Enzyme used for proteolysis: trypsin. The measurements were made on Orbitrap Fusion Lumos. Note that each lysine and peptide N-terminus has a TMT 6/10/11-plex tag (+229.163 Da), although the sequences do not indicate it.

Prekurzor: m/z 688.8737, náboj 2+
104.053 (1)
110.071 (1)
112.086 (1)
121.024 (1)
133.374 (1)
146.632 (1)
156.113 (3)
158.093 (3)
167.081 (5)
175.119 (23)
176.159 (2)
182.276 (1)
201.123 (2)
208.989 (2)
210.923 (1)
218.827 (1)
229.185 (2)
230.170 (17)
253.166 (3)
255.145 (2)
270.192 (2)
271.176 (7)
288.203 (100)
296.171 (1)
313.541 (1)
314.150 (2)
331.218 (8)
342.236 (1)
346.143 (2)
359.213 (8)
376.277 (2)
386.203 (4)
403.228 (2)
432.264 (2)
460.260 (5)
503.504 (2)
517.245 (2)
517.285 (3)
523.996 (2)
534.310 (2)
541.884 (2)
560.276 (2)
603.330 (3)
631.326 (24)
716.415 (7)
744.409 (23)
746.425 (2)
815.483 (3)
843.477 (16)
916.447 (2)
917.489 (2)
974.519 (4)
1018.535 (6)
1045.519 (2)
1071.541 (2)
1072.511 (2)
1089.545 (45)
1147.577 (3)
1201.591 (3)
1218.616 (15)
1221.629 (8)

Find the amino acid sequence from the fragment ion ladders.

Neutral precursor mass: 1375.733 Da, from m/z 688.8737 at charge 2+.

y ions, from the C-terminus, starting at water plus a proton (19.018):
y1 175.119: +156.101 = R
y2 288.203: +113.084 = L/I
y3 403.228: +115.025 = D
y 746.425: +343.197 = an unassigned stretch
y 917.489: +171.064 = a gap consistent with G + N
y 1018.535: +101.046 = T
Delta mass, final y ion to intact peptide (MH+): 358.21 = E with the terminal +229.16

b series (read from the N-terminus; start 1.007, a proton):
b1 359.213: +358.206 = E with the terminal +229.16
b2 460.260: +101.047 = T
b3 517.285: +57.025 = G
b4 631.326: +114.041 = N
b5 744.409: +113.083 = L/I
b6 843.477: +99.068 = V
b7 974.519: +131.042 = M
b8 1089.545: +115.026 = D
Step from the last b ion to MH+ less water: 269.18 = a gap consistent with L/I + R

Matched to ETGNLVMDIR, 1375.733 Da calc. These steps cannot tell L from I.

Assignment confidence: 99%
Fragment matches: 175.119 y1 | 288.203 y2 | 403.228 y3 | 746.425 y6 | 917.489 y8 | 1018.535 y9 | 359.213 b1 | 460.260 b2 | 517.285 b3 | 631.326 b4 | 744.409 b5 | 843.477 b6 | 974.519 b7 | 1089.545 b8 | 158.093 y1-17 | 270.192 y2-18 | 271.176 y2-17 | 386.203 y3-17 | 517.245 y4-17 | 1071.541 b8-18 | 1072.511 b8-17 | 331.218 a1 | 432.264 a2 | 603.330 a4 | 716.415 a5 | 815.483 a6 | 346.143 int VMD | 104.053 Imm-M | 112.086 Imm-R-17 | 230.170 tag ion